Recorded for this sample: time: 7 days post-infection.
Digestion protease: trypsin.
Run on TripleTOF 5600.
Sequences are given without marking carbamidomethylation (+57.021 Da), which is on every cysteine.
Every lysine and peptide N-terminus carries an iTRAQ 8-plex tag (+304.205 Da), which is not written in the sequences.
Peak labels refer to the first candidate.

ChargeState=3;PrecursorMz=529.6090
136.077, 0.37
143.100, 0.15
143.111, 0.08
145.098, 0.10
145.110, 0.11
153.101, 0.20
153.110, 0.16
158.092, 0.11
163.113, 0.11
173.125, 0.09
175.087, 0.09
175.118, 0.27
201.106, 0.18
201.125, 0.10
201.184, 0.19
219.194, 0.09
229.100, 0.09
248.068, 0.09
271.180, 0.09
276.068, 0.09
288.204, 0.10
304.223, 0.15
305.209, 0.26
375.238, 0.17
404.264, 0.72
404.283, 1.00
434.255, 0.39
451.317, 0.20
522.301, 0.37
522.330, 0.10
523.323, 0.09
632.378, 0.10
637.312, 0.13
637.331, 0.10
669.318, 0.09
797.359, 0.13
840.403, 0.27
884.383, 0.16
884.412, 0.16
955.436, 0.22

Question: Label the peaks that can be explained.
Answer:
- 175.118: y1+
- 288.204: y2+
- 375.238: y3+
- 522.301: y4+
- 637.331: y5+
- 797.359: y6+
- 884.383: y7+
- 955.436: y8+
- 404.283: b1+
- 632.378: b3+
- 158.092: y1-NH3+
- 271.180: y2-NH3+

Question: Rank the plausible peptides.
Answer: {"VPMASCDFSIR": 0.99}

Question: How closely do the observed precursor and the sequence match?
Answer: With a calculated m/z of 529.6039, the error comes to +9.6 ppm.

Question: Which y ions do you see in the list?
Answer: y1, y2, y3, y4, y5, y6, y7 and y8.

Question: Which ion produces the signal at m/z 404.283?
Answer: The signal at m/z 404.283 corresponds to b1+, namely the first residue (V), charge 1+.